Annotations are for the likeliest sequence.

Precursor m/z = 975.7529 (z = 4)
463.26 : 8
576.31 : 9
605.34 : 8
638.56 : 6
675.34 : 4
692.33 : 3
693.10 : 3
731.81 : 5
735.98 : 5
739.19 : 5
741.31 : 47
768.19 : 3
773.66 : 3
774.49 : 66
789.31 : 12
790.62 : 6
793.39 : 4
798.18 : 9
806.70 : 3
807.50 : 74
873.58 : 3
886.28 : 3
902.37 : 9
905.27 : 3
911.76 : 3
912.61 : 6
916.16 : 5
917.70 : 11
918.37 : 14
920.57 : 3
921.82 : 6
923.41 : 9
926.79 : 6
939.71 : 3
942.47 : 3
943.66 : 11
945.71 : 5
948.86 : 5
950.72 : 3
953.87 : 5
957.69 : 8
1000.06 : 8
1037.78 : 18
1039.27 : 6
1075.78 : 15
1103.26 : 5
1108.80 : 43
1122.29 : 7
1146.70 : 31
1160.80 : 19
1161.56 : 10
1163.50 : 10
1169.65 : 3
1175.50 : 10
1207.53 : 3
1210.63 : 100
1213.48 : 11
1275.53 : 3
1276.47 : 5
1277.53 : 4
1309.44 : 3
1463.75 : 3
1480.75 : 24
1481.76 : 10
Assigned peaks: 463.26 y4; 576.31 y5; 675.34 y6; 789.31 y7; 902.37 y8; 692.33 y12²⁺; 1480.75 y13; 741.31 y13²⁺; 790.62 y14²⁺; 912.61 y16²⁺; 774.49 b15³⁺; 1210.63 b16²⁺; 807.50 b16³⁺; 1037.78 b22³⁺; 1108.80 b24³⁺; 1146.70 b25³⁺; 1463.75 y13-NH3; 1481.76 y13+i
Match: [+229.1629]-K[+229.1629]K[+229.1629]PSTDEQTSSAEEDVPTC[+57.0215]GYLNVLSNSR (high, 99%)
Molecular formula: C156[13C]12H274N41[15N]3O59S; Calculated mass: 3898.9827 Da; Backbone bonds with an ion: 9 of 28; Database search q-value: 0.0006; Measured neutral mass: 3898.982 Da; Order taken from the database: K1-E13, E14-D15, T18-Y21, S26-R29

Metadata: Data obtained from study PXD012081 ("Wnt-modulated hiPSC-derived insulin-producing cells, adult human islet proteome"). The analysed material came from Homo sapiens. Sample details: run type: fraction series; material: hiPSC-derived pancreatic endocrine cells and adult pancreatic islets (mixed in TMT pool); extract: basic pH reversed-phase peptide fraction. Protein digestion was performed with trypsin. Acquired on Orbitrap Fusion with CID. Expect fragment mass errors of up to 0.5 m/z.